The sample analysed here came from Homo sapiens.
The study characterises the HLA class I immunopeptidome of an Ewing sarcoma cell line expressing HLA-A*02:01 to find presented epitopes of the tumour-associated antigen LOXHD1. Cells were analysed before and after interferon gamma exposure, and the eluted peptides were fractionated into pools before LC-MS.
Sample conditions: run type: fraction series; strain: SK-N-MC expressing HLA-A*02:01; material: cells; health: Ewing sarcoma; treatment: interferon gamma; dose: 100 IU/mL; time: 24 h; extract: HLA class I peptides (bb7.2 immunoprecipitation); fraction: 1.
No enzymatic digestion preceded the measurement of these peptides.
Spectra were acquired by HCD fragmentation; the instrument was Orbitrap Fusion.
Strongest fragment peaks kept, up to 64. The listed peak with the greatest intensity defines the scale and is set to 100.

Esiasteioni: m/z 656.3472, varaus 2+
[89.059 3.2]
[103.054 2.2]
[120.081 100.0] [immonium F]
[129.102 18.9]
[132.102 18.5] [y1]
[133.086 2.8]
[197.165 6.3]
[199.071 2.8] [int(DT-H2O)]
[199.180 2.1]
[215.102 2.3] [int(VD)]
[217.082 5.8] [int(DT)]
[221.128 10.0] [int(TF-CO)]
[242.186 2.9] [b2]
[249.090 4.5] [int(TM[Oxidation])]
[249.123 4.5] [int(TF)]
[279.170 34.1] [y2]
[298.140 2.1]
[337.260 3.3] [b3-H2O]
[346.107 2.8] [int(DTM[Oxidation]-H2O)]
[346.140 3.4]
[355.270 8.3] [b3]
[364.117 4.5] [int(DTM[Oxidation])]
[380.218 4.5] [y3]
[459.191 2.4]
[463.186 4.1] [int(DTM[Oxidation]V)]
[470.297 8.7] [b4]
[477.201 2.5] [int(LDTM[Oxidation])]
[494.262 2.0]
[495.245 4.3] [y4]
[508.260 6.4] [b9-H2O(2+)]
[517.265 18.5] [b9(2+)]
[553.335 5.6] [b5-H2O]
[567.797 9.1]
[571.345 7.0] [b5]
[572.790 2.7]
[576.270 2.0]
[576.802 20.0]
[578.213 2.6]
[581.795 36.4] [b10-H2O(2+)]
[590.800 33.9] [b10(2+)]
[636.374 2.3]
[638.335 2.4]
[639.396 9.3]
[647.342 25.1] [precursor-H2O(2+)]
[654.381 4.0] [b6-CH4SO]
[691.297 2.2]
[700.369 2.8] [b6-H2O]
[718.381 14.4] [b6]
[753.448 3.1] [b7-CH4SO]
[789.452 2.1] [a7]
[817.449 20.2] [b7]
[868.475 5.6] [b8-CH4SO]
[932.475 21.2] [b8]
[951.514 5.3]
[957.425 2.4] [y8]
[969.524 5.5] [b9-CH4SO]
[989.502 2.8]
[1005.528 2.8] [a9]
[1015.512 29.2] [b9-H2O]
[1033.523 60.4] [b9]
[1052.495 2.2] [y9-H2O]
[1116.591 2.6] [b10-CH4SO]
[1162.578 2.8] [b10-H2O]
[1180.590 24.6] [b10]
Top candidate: KLLDTM[Oxidation]VDTFL - near certain, 99%
PTMs: oxidation on M6
Chemical formula: C59H98N12O19S
Theoretical neutral mass: 1310.6792 Da
Error: +0.5 ppm
Intensity explained: 84%
Organism: Homo sapiens
Precursor neutral mass: 1310.680 Da
Order taken from the database: K1-L2